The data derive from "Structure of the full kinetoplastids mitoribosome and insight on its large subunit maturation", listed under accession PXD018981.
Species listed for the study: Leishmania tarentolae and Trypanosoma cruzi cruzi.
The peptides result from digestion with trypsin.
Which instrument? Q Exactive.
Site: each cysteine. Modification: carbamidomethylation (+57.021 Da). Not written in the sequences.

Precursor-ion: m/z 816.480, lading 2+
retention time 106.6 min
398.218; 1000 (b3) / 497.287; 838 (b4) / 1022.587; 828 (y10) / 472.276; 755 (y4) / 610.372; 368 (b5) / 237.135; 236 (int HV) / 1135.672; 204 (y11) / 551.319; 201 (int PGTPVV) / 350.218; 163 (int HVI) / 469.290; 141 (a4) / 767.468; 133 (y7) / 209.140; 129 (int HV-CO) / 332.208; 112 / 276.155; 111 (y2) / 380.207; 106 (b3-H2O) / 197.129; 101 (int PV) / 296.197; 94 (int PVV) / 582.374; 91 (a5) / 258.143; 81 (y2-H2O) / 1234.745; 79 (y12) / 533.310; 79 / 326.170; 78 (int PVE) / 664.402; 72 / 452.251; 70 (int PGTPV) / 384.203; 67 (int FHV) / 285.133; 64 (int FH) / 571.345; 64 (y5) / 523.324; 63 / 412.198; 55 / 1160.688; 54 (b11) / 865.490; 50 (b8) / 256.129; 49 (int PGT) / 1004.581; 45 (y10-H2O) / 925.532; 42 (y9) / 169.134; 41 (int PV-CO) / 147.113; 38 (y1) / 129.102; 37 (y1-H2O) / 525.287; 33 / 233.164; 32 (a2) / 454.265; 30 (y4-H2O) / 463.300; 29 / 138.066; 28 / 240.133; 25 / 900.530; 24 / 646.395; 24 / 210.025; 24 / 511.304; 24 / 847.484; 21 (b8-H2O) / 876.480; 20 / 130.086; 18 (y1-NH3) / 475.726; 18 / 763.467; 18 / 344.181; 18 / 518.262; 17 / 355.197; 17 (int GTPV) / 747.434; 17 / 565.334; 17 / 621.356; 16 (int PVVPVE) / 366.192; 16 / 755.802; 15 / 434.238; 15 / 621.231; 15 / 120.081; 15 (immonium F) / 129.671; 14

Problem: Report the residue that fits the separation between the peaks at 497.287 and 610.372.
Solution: The distance between the peaks is 113.085, which fits the residue mass of leucine or isoleucine (L/I), 113.084.

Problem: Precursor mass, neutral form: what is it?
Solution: 1630.945 Da, the result of (m/z minus 1.00728) times 2.

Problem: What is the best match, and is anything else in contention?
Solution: LFHVIPGTPVVPVEK (99%)